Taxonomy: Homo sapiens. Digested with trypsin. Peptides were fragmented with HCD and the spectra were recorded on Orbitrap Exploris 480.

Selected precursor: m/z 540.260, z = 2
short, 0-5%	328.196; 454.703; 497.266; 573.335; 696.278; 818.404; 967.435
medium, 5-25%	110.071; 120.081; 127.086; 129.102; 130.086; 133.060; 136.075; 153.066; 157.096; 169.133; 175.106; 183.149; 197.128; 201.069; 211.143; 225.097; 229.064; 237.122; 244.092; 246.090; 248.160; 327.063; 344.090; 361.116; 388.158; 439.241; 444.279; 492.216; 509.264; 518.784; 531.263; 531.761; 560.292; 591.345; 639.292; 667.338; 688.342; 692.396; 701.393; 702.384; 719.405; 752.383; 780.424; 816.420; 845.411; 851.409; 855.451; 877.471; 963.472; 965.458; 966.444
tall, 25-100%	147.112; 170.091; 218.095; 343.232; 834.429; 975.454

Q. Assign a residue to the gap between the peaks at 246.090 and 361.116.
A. The peaks are 115.026 apart, matching aspartate (D) with residue mass 115.027.

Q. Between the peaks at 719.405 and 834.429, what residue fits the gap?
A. The distance between the peaks is 115.024, which fits the residue mass of aspartate (D), 115.027.

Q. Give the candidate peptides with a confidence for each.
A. NMDQFTPVK
Confidence: firm

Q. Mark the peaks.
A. 120.081 = imm(F), 129.102 = y1-H2O, 130.086 = y1-NH3, 147.112 = y1, 169.133 = internal PV-CO, 197.128 = internal PV, 218.095 = a2, 229.064 = b2-NH3, 244.092 = internal DQ, 246.090 = b2, 343.232 = y3, 344.090 = b3-NH3, 361.116 = b3, 444.279 = y4, 573.335 = y5-H2O, 591.345 = y5, 701.393 = y6-H2O, 702.384 = y6-NH3, 719.405 = y6, 816.420 = y7-H2O, 834.429 = y7